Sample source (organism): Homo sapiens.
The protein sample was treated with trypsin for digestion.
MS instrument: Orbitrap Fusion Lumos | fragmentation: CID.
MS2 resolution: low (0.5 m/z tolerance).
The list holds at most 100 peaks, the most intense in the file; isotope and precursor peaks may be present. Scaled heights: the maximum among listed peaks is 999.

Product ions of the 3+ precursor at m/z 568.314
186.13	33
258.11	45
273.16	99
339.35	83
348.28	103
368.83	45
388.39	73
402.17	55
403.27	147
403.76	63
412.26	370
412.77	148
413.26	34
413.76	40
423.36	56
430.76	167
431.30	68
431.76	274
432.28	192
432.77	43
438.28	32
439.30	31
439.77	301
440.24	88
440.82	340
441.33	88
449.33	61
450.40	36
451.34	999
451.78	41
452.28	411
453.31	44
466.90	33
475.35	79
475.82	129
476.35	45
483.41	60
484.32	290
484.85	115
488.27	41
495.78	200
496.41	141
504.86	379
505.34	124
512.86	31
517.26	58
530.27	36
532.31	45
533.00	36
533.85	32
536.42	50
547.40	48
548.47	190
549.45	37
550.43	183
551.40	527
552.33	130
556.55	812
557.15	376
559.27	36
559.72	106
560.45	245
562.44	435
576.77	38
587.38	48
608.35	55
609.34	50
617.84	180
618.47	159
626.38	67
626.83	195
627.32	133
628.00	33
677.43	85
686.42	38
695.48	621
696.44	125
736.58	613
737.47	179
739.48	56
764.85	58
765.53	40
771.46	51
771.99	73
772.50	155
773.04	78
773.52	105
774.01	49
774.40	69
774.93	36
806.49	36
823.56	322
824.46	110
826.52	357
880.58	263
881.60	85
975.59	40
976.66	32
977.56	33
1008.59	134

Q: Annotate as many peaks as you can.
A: 348.28 = y3 2+; 412.26 = b5 2+; 440.82 = y5 2+ or b6 2+; 451.34 = y1; 484.32 = y6 2+; 504.86 = b7 2+; 548.47 = y7 2+ or y2-H2O; 551.40 = b2; 552.33 = b2 13C; 560.45 = b8-H2O 2+; 562.44 = prec-H2O 3+; 626.38 = y9 2+; 677.43 = y3-H2O; 695.48 = y3; 696.44 = y3 13C; 736.58 = b4; 737.47 = b4 13C; 823.56 = y4 or b5; 880.58 = y5 or b6; 1008.59 = b7

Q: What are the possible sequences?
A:
1. [TMTpro]-FVGQSGQEDK[TMTpro] (confidence 99%)